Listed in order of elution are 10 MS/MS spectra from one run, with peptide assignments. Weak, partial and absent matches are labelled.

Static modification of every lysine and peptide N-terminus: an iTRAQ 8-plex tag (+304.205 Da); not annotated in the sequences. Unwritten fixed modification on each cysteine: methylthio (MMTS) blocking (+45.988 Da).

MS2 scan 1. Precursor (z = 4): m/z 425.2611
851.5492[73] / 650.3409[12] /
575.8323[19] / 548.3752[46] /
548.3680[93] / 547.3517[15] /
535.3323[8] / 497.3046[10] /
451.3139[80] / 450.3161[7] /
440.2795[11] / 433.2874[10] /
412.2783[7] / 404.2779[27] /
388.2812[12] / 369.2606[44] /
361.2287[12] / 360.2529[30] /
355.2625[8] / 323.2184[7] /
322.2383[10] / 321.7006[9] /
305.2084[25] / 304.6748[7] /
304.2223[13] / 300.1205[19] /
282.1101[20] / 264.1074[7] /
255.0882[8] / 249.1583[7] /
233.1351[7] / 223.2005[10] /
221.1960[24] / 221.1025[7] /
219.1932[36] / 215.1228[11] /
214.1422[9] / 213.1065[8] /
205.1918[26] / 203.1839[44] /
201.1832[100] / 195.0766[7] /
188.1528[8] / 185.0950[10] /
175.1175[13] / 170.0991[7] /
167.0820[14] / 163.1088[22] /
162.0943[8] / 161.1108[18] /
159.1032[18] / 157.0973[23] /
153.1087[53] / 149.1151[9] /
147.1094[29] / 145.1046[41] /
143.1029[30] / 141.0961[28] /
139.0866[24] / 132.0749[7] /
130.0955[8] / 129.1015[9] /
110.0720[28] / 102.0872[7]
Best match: KNPSDPK (prob. 45%); else another sequence or form (prob. 55%)
Peak labels:
851.5492[73] <b2> / 650.3409[12] <?> /
575.8323[19] <b5++> / 548.3752[46] <?> /
548.3680[93] <y2> / 547.3517[15] <?> /
535.3323[8] <?> / 497.3046[10] <?> /
451.3139[80] <y1> / 450.3161[7] <?> /
440.2795[11] <?> / 433.2874[10] <?> /
412.2783[7] <?> / 404.2779[27] <?> /
388.2812[12] <?> / 369.2606[44] <b1++> /
361.2287[12] <?> / 360.2529[30] <?> /
355.2625[8] <?> / 323.2184[7] <?> /
322.2383[10] <?> / 321.7006[9] <?> /
305.2084[25] <cleaved tag> / 304.6748[7] <?> /
304.2223[13] <?> / 300.1205[19] <?> /
282.1101[20] <?> / 264.1074[7] <?> /
255.0882[8] <?> / 249.1583[7] <?> /
233.1351[7] <?> / 223.2005[10] <?> /
221.1960[24] <?> / 221.1025[7] <?> /
219.1932[36] <?> / 215.1228[11] <?> /
214.1422[9] <?> / 213.1065[8] <?> /
205.1918[26] <?> / 203.1839[44] <?> /
201.1832[100] <?> / 195.0766[7] <?> /
188.1528[8] <?> / 185.0950[10] <?> /
175.1175[13] <?> / 170.0991[7] <?> /
167.0820[14] <?> / 163.1088[22] <?> /
162.0943[8] <?> / 161.1108[18] <?> /
159.1032[18] <?> / 157.0973[23] <?> /
153.1087[53] <?> / 149.1151[9] <?> /
147.1094[29] <?> / 145.1046[41] <?> /
143.1029[30] <?> / 141.0961[28] <?> /
139.0866[24] <?> / 132.0749[7] <?> /
130.0955[8] <?> / 129.1015[9] <?> /
110.0720[28] <?> / 102.0872[7] <?>

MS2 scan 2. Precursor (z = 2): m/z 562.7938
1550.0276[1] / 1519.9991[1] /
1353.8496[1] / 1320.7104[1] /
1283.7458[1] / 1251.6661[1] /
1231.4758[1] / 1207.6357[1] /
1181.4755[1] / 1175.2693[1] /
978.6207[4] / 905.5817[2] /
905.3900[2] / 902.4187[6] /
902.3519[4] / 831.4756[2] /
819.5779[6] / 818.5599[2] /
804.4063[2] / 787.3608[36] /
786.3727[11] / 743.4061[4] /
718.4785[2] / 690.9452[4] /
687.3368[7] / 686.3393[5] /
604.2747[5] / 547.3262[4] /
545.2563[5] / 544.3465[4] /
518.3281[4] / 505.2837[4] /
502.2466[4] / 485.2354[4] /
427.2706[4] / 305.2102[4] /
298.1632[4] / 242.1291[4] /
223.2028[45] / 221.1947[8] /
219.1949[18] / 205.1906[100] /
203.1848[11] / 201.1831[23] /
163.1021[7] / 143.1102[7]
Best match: none found

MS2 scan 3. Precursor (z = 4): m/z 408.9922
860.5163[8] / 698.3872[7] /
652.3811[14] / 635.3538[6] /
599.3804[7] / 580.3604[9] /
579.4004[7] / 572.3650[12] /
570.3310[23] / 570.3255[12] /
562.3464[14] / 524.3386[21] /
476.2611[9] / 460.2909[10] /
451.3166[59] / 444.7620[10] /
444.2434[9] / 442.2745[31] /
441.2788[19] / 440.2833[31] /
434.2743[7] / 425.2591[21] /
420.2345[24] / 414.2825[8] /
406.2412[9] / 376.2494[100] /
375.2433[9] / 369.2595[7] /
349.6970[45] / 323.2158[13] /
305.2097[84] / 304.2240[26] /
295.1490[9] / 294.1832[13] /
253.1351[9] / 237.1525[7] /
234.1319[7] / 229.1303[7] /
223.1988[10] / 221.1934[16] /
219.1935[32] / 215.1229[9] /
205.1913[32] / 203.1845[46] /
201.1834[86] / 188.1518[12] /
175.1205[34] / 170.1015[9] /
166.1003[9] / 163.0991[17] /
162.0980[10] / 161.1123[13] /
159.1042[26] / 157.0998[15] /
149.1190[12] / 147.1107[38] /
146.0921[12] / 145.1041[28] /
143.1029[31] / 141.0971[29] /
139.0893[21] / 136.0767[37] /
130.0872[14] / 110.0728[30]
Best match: HQQLLEEK (prob. 85%); else another sequence or form (prob. 15%)
Formula: C58[13C]14H121N19[15N]2O21
Mass error: -3.6 ppm
Backbone bonds with an ion: 6 of 7
From protein: Myosin-10 (MYH10, P35580)
Location: 882-889
Peak labels:
860.5163[8] <?> / 698.3872[7] <b3> /
652.3811[14] <?> / 635.3538[6] <?> /
599.3804[7] <?> / 580.3604[9] <y2> /
579.4004[7] <?> / 572.3650[12] <?> /
570.3310[23] <b2> / 570.3255[12] <?> /
562.3464[14] <y2-H2O> / 524.3386[21] <?> /
476.2611[9] <?> / 460.2909[10] <?> /
451.3166[59] <y1> / 444.7620[10] <?> /
444.2434[9] <?> / 442.2745[31] <b1> /
441.2788[19] <?> / 440.2833[31] <?> /
434.2743[7] <?> / 425.2591[21] <?> /
420.2345[24] <?> / 414.2825[8] <a1> /
406.2412[9] <b4++> / 376.2494[100] <?> /
375.2433[9] <?> / 369.2595[7] <?> /
349.6970[45] <b3++> / 323.2158[13] <?> /
305.2097[84] <cleaved tag> / 304.2240[26] <?> /
295.1490[9] <?> / 294.1832[13] <?> /
253.1351[9] <?> / 237.1525[7] <?> /
234.1319[7] <?> / 229.1303[7] <?> /
223.1988[10] <?> / 221.1934[16] <?> /
219.1935[32] <?> / 215.1229[9] <?> /
205.1913[32] <?> / 203.1845[46] <?> /
201.1834[86] <?> / 188.1518[12] <?> /
175.1205[34] <?> / 170.1015[9] <?> /
166.1003[9] <?> / 163.0991[17] <?> /
162.0980[10] <?> / 161.1123[13] <?> /
159.1042[26] <?> / 157.0998[15] <?> /
149.1190[12] <?> / 147.1107[38] <?> /
146.0921[12] <?> / 145.1041[28] <?> /
143.1029[31] <?> / 141.0971[29] <?> /
139.0893[21] <?> / 136.0767[37] <?> /
130.0872[14] <?> / 110.0728[30] <Imm-H>

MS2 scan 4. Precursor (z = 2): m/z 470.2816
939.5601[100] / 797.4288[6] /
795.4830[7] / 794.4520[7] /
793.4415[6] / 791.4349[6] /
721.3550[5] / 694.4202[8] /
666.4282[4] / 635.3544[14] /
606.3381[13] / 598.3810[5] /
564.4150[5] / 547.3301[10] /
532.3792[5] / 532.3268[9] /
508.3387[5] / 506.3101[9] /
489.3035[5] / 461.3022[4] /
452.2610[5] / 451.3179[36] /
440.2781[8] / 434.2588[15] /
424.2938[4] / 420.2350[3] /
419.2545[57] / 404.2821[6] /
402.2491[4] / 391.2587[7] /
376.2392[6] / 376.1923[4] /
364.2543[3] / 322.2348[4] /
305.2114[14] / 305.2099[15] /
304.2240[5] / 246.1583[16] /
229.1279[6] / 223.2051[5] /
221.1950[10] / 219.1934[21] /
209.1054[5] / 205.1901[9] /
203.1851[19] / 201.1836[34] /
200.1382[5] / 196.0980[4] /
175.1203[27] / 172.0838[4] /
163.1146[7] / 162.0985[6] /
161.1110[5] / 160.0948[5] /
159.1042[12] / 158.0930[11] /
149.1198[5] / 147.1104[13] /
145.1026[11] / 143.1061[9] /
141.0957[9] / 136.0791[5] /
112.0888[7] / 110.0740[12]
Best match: unknown

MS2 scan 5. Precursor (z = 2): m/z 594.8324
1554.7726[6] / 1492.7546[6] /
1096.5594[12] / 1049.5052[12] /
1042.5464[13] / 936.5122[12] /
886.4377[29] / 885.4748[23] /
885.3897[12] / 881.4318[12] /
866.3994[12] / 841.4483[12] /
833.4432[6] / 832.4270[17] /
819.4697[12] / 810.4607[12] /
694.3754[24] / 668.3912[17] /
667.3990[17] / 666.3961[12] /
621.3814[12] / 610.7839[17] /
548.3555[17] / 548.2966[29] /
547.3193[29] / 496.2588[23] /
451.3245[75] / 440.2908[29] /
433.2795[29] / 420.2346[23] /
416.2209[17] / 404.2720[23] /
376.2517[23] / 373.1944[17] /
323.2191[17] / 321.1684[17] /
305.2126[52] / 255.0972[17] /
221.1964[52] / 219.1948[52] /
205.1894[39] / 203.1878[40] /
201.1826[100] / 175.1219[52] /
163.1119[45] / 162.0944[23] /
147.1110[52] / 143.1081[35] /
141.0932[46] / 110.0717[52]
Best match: unknown

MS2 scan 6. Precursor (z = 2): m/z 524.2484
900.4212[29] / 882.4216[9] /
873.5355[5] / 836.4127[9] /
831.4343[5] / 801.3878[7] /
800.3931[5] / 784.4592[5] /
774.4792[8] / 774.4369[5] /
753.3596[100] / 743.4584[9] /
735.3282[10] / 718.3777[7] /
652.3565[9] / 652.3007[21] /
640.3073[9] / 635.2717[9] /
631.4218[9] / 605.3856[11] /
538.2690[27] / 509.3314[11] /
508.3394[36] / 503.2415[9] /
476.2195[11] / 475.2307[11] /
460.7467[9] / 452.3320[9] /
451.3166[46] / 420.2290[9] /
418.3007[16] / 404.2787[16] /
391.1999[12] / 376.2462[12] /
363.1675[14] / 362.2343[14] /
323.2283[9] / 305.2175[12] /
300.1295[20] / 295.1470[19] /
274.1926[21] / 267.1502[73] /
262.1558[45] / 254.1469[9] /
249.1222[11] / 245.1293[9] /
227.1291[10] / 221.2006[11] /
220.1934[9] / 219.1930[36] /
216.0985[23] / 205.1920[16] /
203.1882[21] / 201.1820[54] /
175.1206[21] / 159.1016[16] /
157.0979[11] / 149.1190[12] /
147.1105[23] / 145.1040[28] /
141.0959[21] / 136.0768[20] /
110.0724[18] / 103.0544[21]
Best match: no reliable match

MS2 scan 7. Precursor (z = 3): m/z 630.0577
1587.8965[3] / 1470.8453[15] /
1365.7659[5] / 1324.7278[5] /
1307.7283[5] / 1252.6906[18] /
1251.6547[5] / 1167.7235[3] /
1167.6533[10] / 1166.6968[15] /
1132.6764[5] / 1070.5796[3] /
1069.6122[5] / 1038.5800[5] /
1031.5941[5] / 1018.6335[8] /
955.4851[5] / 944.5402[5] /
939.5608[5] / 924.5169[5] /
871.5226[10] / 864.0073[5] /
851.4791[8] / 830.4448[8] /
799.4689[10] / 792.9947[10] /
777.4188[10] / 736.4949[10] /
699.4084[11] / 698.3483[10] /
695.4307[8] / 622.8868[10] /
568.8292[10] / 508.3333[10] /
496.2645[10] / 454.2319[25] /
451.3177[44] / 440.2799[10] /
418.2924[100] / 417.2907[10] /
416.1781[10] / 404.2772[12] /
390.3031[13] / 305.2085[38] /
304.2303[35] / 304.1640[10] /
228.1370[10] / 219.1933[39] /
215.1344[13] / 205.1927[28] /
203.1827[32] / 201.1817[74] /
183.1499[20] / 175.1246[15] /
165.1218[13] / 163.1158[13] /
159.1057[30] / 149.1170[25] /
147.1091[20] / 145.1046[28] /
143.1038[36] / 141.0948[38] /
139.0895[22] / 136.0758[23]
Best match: not identified

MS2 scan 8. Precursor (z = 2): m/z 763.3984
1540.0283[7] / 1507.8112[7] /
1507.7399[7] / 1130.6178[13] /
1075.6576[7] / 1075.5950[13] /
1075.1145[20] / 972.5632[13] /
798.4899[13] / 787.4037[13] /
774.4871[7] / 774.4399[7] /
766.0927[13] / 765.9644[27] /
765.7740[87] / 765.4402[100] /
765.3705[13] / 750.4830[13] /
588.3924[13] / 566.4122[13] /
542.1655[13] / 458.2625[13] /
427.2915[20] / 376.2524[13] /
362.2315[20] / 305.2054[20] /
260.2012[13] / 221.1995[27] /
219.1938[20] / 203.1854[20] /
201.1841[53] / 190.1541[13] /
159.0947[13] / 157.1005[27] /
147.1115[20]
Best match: unassigned

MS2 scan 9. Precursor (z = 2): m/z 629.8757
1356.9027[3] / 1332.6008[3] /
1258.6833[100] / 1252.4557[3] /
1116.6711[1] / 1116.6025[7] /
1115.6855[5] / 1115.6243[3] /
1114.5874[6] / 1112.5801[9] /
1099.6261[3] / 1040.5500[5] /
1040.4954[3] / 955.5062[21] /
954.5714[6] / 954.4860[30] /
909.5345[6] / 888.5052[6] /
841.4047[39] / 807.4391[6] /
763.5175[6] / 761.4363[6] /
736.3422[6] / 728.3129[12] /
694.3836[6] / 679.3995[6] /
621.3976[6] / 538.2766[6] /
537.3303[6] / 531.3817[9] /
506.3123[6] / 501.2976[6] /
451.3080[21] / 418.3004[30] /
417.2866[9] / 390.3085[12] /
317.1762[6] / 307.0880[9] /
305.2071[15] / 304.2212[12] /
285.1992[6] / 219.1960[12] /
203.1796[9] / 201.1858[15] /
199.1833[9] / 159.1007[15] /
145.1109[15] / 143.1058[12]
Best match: not identified

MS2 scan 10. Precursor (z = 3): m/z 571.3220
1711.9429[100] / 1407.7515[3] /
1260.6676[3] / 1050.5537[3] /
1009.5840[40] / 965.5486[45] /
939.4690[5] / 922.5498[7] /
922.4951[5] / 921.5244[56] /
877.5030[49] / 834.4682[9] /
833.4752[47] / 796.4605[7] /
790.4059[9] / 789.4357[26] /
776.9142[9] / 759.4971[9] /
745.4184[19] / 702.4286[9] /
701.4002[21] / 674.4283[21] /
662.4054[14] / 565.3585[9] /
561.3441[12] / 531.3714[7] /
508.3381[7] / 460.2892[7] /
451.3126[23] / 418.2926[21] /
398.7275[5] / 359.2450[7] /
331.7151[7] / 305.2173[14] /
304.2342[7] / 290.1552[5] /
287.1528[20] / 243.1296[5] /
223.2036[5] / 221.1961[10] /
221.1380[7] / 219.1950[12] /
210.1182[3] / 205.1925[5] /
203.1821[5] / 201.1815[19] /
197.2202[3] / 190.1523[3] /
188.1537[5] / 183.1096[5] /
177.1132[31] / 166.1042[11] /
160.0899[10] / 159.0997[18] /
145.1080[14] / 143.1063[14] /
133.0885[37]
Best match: ILDLCAAPGGK (prob. 75%); else another sequence or form (prob. 25%)
Peak labels:
1711.9429[100] <?> / 1407.7515[3] <?> /
1260.6676[3] <?> / 1050.5537[3] <b7> /
1009.5840[40] <?> / 965.5486[45] <?> /
939.4690[5] <?> / 922.5498[7] <?> /
922.4951[5] <?> / 921.5244[56] <?> /
877.5030[49] <?> / 834.4682[9] <?> /
833.4752[47] <?> / 796.4605[7] <?> /
790.4059[9] <?> / 789.4357[26] <?> /
776.9142[9] <?> / 759.4971[9] <b4> /
745.4184[19] <?> / 702.4286[9] <?> /
701.4002[21] <?> / 674.4283[21] <?> /
662.4054[14] <y4> / 565.3585[9] <y3> /
561.3441[12] <?> / 531.3714[7] <b2> /
508.3381[7] <y2> / 460.2892[7] <?> /
451.3126[23] <y1> / 418.2926[21] <b1> /
398.7275[5] <?> / 359.2450[7] <?> /
331.7151[7] <y4++> / 305.2173[14] <?> /
304.2342[7] <?> / 290.1552[5] <?> /
287.1528[20] <?> / 243.1296[5] <?> /
223.2036[5] <?> / 221.1961[10] <?> /
221.1380[7] <?> / 219.1950[12] <?> /
210.1182[3] <?> / 205.1925[5] <?> /
203.1821[5] <?> / 201.1815[19] <?> /
197.2202[3] <?> / 190.1523[3] <?> /
188.1537[5] <?> / 183.1096[5] <?> /
177.1132[31] <?> / 166.1042[11] <?> /
160.0899[10] <?> / 159.0997[18] <?> /
145.1080[14] <?> / 143.1063[14] <?> /
133.0885[37] <?>

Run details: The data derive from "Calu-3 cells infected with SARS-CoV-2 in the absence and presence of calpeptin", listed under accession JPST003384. Sample: Homo sapiens. Sample conditions: strain: Calu-3; material: cells. For digestion, trypsin was used. What were the spectra measured on? TripleTOF 5600.